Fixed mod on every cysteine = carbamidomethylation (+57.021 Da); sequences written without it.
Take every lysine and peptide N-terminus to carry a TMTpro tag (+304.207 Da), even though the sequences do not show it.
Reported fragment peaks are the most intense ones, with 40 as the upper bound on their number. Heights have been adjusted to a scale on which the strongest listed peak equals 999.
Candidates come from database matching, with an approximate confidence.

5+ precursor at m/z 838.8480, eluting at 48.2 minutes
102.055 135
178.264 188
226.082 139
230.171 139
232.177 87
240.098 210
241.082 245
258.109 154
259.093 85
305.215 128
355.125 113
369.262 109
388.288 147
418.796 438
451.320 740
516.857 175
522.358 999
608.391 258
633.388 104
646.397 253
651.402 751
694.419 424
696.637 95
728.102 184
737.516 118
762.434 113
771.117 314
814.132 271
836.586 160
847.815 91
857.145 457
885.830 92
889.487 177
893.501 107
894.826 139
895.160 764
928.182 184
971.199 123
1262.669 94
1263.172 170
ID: KVPVSGDVKEETEEENVEQEENQEAK (99%)
Modifications: only the fixed ones; Mass error: +0.4 ppm; Bond coverage: 17 of 25; Protein's organism: Mus musculus
Peak assignments:
102.055 135 Imm-E
178.264 188 unassigned
226.082 139 unassigned
230.171 139 unassigned
232.177 87 unassigned
240.098 210 int. EQ-H2O
241.082 245 int. EE-H2O
258.109 154 int. EQ
259.093 85 int. EE
305.215 128 cleaved tag
355.125 113 unassigned
369.262 109 b1²⁺
388.288 147 unassigned
418.796 438 b2²⁺
451.320 740 y1
516.857 175 b4²⁺
522.358 999 y2
608.391 258 b9³⁺
633.388 104 y3-H2O
646.397 253 b7²⁺
651.402 751 y3
694.419 424 b11³⁺
696.637 95 unassigned
728.102 184 b12³⁺
737.516 118 b1
762.434 113 y4-NH3
771.117 314 b13³⁺
814.132 271 b14³⁺
836.586 160 b2
847.815 91 unassigned
857.145 457 b15³⁺
885.830 92 unassigned
889.487 177 unassigned
893.501 107 y5
894.826 139 unassigned
895.160 764 b16³⁺
928.182 184 b17³⁺
971.199 123 b18³⁺
1262.669 94 unassigned
1263.172 170 unassigned

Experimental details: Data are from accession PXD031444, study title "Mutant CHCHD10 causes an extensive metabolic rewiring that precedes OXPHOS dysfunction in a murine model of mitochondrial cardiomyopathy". Species sampled: Mus musculus. Recorded for this sample: material: heart. Cleaved with trypsin. The spectra come from Orbitrap Fusion Lumos, and fragmentation was by HCD.